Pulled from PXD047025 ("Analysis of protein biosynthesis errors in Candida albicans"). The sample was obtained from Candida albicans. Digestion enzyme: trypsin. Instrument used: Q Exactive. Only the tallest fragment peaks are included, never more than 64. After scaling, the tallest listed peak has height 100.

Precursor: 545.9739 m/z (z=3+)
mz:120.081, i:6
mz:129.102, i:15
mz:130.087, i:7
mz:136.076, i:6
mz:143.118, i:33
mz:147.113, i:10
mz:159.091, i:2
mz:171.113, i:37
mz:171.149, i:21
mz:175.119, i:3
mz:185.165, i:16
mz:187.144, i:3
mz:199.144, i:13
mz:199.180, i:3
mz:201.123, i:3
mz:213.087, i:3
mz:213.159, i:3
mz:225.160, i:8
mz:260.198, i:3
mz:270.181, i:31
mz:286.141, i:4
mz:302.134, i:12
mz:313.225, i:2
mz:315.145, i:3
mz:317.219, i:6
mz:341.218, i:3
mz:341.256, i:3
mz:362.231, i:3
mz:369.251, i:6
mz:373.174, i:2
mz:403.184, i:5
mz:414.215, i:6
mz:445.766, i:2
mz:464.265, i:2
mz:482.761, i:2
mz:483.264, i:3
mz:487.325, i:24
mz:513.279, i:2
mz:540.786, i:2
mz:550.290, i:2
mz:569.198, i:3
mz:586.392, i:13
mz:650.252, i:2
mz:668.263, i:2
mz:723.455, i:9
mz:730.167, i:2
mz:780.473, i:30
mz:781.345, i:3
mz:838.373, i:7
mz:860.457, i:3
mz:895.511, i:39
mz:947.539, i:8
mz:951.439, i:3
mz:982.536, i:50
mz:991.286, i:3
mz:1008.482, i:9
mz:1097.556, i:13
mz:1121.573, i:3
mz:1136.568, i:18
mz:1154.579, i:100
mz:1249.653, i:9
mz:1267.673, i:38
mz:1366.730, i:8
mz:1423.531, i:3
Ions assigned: y1 +K = 147.113, y2 +I = 260.198, y3 +G = 317.219, y5 +GL = 487.325, y6 +V = 586.392, y7 +H = 723.455, y7^2 = 362.231, y8 +G = 780.473, y9 +N[Deamidated] = 895.511, y10 +S = 982.536, y11 +D = 1097.556, y12 +G = 1154.579, y13 +I = 1267.673, y14 +V = 1366.730, b2 +AV = 171.113, b3 +V = 270.181, b4 +V = 369.251, y1-18 = 129.102, y1-17 = 130.087, y10-18^2 = 482.761, y10-17^2 = 483.264, y12-18 = 1136.568, y13-18 = 1249.653, a2 = 143.118, a4 = 341.256, int(VV-28) = 171.149, int(VI-28) = 185.165, int(VV) = 199.144, int(VI) = 213.159, int(IGD) = 286.141, int(GLGI) = 341.218, int(IGDS) = 373.174
Putative peptide: AVVVIGDSN[Deamidated]GHVGLGIK
Certainty: very strong
Mods: deamidation on N9; Precursor error: +0.4 ppm; Intensity explained: 82%; Backbone bonds with an ion: 14 of 16; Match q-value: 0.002; Source protein: Small ribosomal subunit protein uS5 (RPS21, Q5A900); Position in protein: 95-111; Taxon: Candida albicans; Residues whose order the peaks leave open: A1-V2, G13-L14